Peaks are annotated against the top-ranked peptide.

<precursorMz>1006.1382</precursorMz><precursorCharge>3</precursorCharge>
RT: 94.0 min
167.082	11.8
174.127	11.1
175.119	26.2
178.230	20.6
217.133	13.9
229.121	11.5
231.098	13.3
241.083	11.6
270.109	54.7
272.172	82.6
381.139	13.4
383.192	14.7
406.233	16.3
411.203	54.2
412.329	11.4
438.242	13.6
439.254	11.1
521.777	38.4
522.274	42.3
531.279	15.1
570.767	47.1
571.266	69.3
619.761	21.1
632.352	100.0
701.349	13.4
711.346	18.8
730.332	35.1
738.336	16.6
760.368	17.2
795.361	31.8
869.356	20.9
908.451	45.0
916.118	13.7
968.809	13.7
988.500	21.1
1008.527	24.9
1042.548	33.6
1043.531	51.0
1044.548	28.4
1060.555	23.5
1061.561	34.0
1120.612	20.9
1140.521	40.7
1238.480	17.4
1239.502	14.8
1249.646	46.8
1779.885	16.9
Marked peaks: y1 +R at 175.119, y2 +P at 272.172, y6 at 730.332, y10 at 1238.480, y10²⁺ at 619.761, b7 at 795.361, b8 +I at 908.451, b10 +VL at 1120.612, b11 +E at 1249.646, b19²⁺ at 1060.555, y4-H3PO4 at 438.242, y6-H3PO4 at 632.352, y10-H3PO4 at 1140.521, y10-H3PO4²⁺ at 570.767, int. DL at 229.121, int. PGD at 270.109, int. PGDL at 383.192, int. VLEP at 439.254
Peptide candidates:
  GIKDDEHIVLEPGDLFPPFS(ph)PPPS(ph)PR	highly likely
Elemental formula: C132H200N32O45P2
Calculated monoisotopic mass: 3015.3821 Da
Share of listed intensity explained: 49%
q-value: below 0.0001
From protein: Transmembrane protein 94 (Tmem94, Q7TSH8)
Location: 202-227
Protein's organism: Mus musculus
Observed mass: 3015.393 Da
Order not fixed by the main ion series: G1-H7, V9-L10, P12-F16, P17-F19, P21-S24

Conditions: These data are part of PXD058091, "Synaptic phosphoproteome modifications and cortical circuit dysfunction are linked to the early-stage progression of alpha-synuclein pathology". Biological source: Mus musculus. Experimental condition: strain: C57; material: sensorimotor cortex homogenate; treatment: monomeric alpha-synuclein (control); time: 3 months post-injection; extract: phosphopeptide enrichment (PolyMAC). The protease used was trypsin. Acquired on Orbitrap Fusion Lumos with HCD.